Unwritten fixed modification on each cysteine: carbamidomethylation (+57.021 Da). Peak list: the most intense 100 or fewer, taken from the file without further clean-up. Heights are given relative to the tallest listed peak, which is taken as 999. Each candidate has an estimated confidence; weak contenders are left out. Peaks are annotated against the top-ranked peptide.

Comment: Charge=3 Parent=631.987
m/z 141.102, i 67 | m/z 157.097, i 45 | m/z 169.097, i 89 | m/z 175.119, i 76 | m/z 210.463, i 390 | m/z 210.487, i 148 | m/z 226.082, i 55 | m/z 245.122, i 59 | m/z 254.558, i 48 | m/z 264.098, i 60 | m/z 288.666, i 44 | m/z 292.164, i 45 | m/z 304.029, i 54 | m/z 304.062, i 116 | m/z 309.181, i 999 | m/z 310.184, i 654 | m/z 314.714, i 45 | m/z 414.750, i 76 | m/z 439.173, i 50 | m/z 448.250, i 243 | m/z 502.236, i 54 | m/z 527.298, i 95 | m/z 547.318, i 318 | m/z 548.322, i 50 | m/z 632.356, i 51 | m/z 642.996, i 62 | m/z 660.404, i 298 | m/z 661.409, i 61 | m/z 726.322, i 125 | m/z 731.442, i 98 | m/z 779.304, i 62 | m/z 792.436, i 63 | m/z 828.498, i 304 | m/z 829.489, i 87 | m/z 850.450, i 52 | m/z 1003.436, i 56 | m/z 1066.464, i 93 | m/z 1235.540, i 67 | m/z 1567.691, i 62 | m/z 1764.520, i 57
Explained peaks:
y1 175.119
y4 448.250
y5 547.318
y6 660.404
y7 731.442
y8 828.498
y8 2+ 414.750
b6 726.322
b9 1066.464
y2-NH3 245.122
WHD internal 439.173
y5 13C 548.322
y6 13C 661.409
Assignment: TSVWHDPNEPAIVSVSR (prob. 0.90)
Formula: C83H128N24O27
Calculated mass: 1892.9381 Da
Bond coverage: 7 of 16
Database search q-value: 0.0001
Protein's organism: Toxoplasma gondii
Measured neutral mass: 1892.939 Da
Residues whose order the peaks leave open: T1-D6, P7-E9, S14-S16

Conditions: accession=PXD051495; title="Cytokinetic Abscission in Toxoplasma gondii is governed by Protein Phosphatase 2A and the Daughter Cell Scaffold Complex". Species: Toxoplasma gondii. The protein sample was treated with trypsin for digestion. MS/MS acquired on Q Exactive HF.